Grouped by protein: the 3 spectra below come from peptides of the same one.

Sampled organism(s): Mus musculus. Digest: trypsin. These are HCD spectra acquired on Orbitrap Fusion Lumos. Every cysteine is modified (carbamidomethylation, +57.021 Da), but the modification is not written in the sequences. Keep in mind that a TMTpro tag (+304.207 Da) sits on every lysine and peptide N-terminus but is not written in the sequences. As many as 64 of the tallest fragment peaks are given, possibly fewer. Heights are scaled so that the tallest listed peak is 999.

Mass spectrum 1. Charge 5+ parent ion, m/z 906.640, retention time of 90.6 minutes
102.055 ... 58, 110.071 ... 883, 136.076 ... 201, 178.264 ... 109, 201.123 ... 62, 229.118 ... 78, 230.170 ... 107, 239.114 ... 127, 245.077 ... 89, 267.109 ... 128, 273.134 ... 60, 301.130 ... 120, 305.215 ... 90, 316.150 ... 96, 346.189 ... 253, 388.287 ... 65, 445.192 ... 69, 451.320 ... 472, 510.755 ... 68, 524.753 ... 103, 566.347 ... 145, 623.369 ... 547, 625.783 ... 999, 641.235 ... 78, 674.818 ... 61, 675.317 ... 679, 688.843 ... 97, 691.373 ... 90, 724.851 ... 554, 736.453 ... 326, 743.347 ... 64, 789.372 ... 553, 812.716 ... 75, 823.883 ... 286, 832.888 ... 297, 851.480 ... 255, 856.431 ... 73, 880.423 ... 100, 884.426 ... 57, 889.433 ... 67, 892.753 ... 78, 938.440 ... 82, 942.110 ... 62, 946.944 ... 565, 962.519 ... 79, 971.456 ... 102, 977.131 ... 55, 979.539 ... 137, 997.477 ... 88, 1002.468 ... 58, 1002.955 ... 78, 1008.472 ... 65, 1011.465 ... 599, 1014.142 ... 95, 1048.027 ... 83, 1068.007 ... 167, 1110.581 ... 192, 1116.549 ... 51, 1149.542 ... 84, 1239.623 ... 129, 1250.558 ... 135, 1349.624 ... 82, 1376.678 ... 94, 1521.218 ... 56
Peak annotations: {"y1 +K": 451.320, "y2 +D": 566.347, "y3 +G": 623.369, "y4 +L": 736.453, "y5 +D": 851.480, "y6 +Q": 979.539, "y7 +M": 1110.581, "y8 +E": 1239.623, "y9 +H": 1376.678, "y9^2+": 688.843, "y16^2+": 1048.027, "y17^2+ +H": 1116.549, "b3 +RDD": 691.373, "b3^2+": 346.189, "b6^2+ +NNE": 524.753, "b8 +SD": 1250.558, "b8^2+": 625.783, "b9 +V": 1349.624, "b9^2+": 675.317, "b10^2+ +V": 724.851, "b11^2+ +E": 789.372, "b12^2+ +S": 832.888, "b13^2+ +L": 889.433, "b14^2+ +D": 946.944, "b15^2+ +E": 1011.465, "b16^2+ +I": 1068.007, "b17^2+ +Y": 1149.542, "b23^3+": 971.456, "b24^3+ +Q": 1014.142, "y6-NH3": 962.519, "b12-H2O^2+": 823.883, "b13-H2O^2+": 880.423, "b15-H2O^2+": 1002.468, "b15-NH3^2+": 1002.955, "internal-SL": 201.123, "internal-VE": 229.118, "internal-HT": 239.114, "internal-DE": 245.077, "internal-HE": 267.109, "internal-YH-CO": 273.134, "internal-YH": 301.130, "internal-VES": 316.150, "internal-ESLD": 445.192, "imm. E": 102.055, "imm. H": 110.071, "imm. Y": 136.076, "intact tag": 305.215}
Sequence: RDDNNESDVVESLDEIYHTGTFAQIHEMQDLGDK (confidence 0.99)

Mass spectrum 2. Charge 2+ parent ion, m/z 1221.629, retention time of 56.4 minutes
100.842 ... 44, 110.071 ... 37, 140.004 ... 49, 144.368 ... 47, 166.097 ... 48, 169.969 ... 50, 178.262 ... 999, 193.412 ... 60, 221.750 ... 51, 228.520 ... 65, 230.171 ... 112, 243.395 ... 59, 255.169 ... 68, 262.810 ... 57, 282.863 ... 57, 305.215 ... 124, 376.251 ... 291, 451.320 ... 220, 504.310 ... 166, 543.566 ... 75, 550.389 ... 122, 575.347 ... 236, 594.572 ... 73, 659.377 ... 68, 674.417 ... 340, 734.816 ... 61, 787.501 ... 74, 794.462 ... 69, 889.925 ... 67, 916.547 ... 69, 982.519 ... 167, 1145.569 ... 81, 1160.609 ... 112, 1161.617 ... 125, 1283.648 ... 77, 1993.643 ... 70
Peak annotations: {"y1 +K": 451.320, "y2 +V": 550.389, "y4 +ED": 794.462, "y6 +GM": 982.519, "b1 +A": 376.251, "b2 +Q": 504.310, "b3 +A": 575.347, "b4 +V": 674.417, "b5 +L": 787.501, "b6 +E": 916.547, "b8 +ED": 1160.609, "imm. H": 110.071, "intact tag": 305.215, "b8 isotope": 1161.617}
Sequence: AQAVLEEDHYGMEDVK (confidence 0.99)

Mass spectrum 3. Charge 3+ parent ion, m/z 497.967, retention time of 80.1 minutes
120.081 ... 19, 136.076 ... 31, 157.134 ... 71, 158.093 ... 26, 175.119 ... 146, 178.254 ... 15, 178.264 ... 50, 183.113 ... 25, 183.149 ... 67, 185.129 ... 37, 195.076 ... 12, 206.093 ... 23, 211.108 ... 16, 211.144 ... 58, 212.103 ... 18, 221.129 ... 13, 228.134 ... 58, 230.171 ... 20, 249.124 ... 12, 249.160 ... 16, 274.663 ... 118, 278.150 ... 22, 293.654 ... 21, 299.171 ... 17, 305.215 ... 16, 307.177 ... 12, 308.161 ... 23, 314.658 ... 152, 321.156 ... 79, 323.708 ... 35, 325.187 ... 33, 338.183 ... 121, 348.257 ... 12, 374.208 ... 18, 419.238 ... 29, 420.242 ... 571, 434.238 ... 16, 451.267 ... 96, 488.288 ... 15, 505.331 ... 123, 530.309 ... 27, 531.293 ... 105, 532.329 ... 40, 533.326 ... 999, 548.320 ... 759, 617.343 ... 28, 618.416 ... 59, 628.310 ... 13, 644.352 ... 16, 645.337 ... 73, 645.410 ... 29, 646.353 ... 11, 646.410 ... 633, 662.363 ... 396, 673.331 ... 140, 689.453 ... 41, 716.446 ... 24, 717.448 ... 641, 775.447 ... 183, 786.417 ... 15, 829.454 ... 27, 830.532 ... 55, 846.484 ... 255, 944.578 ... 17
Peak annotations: {"y1 +R": 175.119, "y2 +Y": 338.183, "y3 +L": 451.267, "y4 +P": 548.320, "y4^2+": 274.663, "y5 +N": 662.363, "y6 +L": 775.447, "y7 +A": 846.484, "b1 +D": 420.242, "b2 +I": 533.326, "b3 +I": 646.410, "b4 +A": 717.448, "b5 +L": 830.532, "b6 +N": 944.578, "y1-NH3": 158.093, "y2-NH3": 321.156, "y3-NH3": 434.238, "y4-H2O": 530.309, "y4-NH3": 531.293, "y5-NH3": 645.337, "y7-NH3": 829.454, "a2": 505.331, "a3": 618.416, "a4": 689.453, "internal-IA-CO": 157.134, "internal-PL-CO": 183.149, "internal-IA": 185.129, "internal-PL": 211.144, "internal-NP": 212.103, "internal-LN": 228.134, "internal-ALN": 299.171, "internal-LNP": 325.187, "internal-PLY": 374.208, "imm. Y": 136.076, "intact tag": 305.215}
Sequence: DIIALNPLYR (confidence 0.99)

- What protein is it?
  Lon protease homolog, mitochondrial (Lonp1, Q8CGK3).

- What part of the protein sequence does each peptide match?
  RDDNNESDVVESLDEIYHTGTFAQIHEMQDLGDK (158-191), DIIALNPLYR (291-300), AQAVLEEDHYGMEDVK (472-487).

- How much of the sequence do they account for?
  The sequence coverage is 60 of 949 residues, equal to 6%.